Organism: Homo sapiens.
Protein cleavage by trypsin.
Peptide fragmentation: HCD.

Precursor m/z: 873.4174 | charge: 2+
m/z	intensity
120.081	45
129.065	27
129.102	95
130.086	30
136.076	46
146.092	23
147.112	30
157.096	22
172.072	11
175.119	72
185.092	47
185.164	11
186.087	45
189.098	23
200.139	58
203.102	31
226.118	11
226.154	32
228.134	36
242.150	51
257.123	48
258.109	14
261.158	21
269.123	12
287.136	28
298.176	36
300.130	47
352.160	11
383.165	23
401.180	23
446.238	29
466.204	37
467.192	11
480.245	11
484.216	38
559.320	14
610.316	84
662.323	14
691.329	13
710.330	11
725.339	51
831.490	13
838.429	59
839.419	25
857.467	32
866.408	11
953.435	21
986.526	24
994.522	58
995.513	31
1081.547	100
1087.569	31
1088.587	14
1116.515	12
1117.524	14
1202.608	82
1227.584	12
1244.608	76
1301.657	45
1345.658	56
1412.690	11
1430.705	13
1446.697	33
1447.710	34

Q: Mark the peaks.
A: y1 (147.112), y4 (610.316), y5 (725.339), y6 (838.429), y8 (994.522), y9 (1081.547), y10 (1244.608), y11 (1345.658), y12 (1446.697), b2 (172.072), b3 (300.130), b4 (401.180), y1-H2O (129.102), y1-NH3 (130.086), y10-NH3 (1227.584), b4-H2O (383.165), b5-H2O (484.216), GQT-H2O internal (269.123), GQT internal (287.136), imm. F (120.081), imm. Y (136.076), y12 13C (1447.710)

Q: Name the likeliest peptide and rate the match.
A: [+43.0058]-AGQTTYSGVIDC[+57.0215]FRK [near certain]

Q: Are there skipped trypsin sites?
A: The sequence shows 1: after R14.